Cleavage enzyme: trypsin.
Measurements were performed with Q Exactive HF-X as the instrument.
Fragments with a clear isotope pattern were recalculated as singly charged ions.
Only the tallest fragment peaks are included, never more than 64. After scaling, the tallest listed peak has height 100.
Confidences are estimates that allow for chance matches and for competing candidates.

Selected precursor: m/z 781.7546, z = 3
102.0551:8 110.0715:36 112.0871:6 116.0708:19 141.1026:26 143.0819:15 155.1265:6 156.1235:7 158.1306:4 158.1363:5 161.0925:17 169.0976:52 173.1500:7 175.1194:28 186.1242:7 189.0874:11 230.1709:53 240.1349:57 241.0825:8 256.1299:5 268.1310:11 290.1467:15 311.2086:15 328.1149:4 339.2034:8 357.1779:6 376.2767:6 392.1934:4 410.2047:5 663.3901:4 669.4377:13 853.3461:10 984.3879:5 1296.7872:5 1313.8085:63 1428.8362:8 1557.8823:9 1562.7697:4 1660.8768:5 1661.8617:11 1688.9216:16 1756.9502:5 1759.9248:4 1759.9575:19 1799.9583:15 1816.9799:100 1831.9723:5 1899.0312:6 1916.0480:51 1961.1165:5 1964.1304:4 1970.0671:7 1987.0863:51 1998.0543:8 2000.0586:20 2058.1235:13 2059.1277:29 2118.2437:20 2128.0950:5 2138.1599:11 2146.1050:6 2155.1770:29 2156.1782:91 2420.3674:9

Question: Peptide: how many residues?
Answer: 18 residues long.

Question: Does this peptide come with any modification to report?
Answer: Yes. Present: a TMT 6/10/11-plex tag on K12 and a TMT 6/10/11-plex tag on K17.

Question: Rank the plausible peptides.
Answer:
1. STPAAVGAMEDK[+229.1629]SAEHK[+229.1629]R [99%]

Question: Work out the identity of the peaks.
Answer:
  102.0551 Imm-E
  110.0715 Imm-H
  112.0871 Imm-R-NH3
  141.1026 internal-PA-CO
  143.0819 internal-AA
  161.0925 a2
  169.0976 internal-PA
  175.1194 y1
  189.0874 b2
  230.1709 tag ion
  240.1349 internal-PAA
  268.1310 b3-H2O
  339.2034 internal-PAAV
  357.1779 b4
  410.2047 b5-H2O
  669.4377 y3
  1296.7872 y7-NH3
  1313.8085 y7
  1428.8362 y8
  1557.8823 y9
  1688.9216 y10
  1759.9575 y11
  1799.9583 y12-NH3
  1816.9799 y12
  1899.0312 y13-NH3
  1916.0480 y13
  1970.0671 y14-NH3
  1987.0863 y14
  2058.1235 y15
  2059.1277 y15 iso1
  2138.1599 y16-NH3
  2155.1770 y16

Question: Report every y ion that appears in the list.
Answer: y1, y3, y7, y8, y9, y10, y11, y12, y13, y14, y15 and y16.

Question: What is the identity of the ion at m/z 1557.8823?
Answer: m/z 1557.8823 = y9; the last 9 residues (EDKSAEHKR), charge 1+.

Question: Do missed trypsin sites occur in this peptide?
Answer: 2; cleavage was missed after K12 and K17.

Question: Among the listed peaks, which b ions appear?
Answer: b2 and b4.